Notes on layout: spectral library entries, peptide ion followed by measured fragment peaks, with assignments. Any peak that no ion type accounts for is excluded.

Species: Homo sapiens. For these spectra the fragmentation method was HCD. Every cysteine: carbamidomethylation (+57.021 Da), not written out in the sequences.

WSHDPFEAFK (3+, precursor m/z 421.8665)
(110.0721 115) [Imm-H], (120.0815 999) [Imm-F], (129.1029 317) [y1-H2O], (130.0869 271) [y1-NH3], (147.1134 420) [y1], (159.0924 537) [Imm-W], (201.0878 100) [internal-EA], (217.1345 145) [internal-PF-CO],
(225.0991 336) [internal-SH], (245.1303 83) [internal-PF], (253.0943 210) [internal-HD], (294.1826 359) [y2], (340.1269 293) [internal-SHD], (348.1565 115) [internal-FEA], (365.2198 365) [y3], (369.6960 183) [y6^2],
(374.1729 135) [internal-PFE], (445.2104 143) [internal-PFEA], (476.2526 296) [y4-H2O], (494.2631 462) [y4], (526.2056 131) [b4], (539.2570 124) [y9^2], (641.3321 231) [y5], (738.3853 403) [y6],
(853.4131 120) [y7]
ID confidence: high, 99%

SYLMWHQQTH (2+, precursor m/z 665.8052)
(110.0720 270) [Imm-H], (136.0757 114) [Imm-Y], (156.0772 506) [y1], (159.0921 73) [Imm-W], (223.1084 999) [a2], (251.1035 781) [b2], (257.1245 193) [y2], (266.1263 64) [internal-HQ],
(364.1882 735) [b3], (367.1732 71) [y3-H2O], (385.1840 68) [y3], (418.6936 70) [y6^2], (484.2150 198) [y7^2], (495.2320 266) [b4], (496.2206 196) [y4-NH3], (513.2440 163) [y4],
(540.7586 203) [y8^2], (650.3029 562) [y5], (663.3047 62) [b5-H2O], (681.3068 77) [b5], (818.3779 79) [b6], (836.3799 342) [y6], (967.4199 382) [y7], (1080.5045 199) [y8]
ID confidence: high, 99%

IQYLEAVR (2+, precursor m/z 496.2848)
(136.0760 35) [Imm-Y], (175.1196 100) [y1], (214.1555 33) [a2], (225.1241 114) [b2-NH3], (242.1508 237) [b2], (249.1608 31) [internal-YL-CO], (277.1551 26) [internal-YL], (294.1820 52) [y5^2],
(345.2257 115) [y3], (430.7363 171) [y7-H2O^2], (474.2690 140) [y4], (587.3538 227) [y5], (733.3951 25) [y6-NH3], (750.4167 999) [y6], (861.4503 144) [y7-NH3], (878.4769 125) [y7]
ID confidence: high, 99%

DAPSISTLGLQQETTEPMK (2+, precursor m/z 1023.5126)
(147.1130 53) [y1], (167.0821 162) [internal-PS-H2O], (185.0932 147) [internal-PS], (278.1553 41) [y2], (280.1664 159) [internal-PSI-H2O], (298.1772 69) [internal-PSI], (353.1475 333) [b4-H2O], (371.1555 46) [b4],
(375.2071 583) [y3], (385.2101 55) [internal-PSIS], (466.2324 251) [b5-H2O], (486.2444 49) [y4-H2O], (504.2463 57) [y4], (605.3030 41) [y5], (654.3080 58) [b7-H2O], (706.3482 57) [y6],
(767.3939 109) [b8-H2O], (785.4025 41) [b8], (835.3903 122) [y7], (930.4828 286) [y17^2], (963.4411 158) [y8], (1074.4773 120) [y9-NH3], (1091.5059 241) [y9], (1204.5930 177) [y10],
(1261.6154 999) [y11], (1374.6941 326) [y12], (1475.7498 155) [y13], (1562.7822 497) [y14], (1675.8563 55) [y15]
ID confidence: high, 99%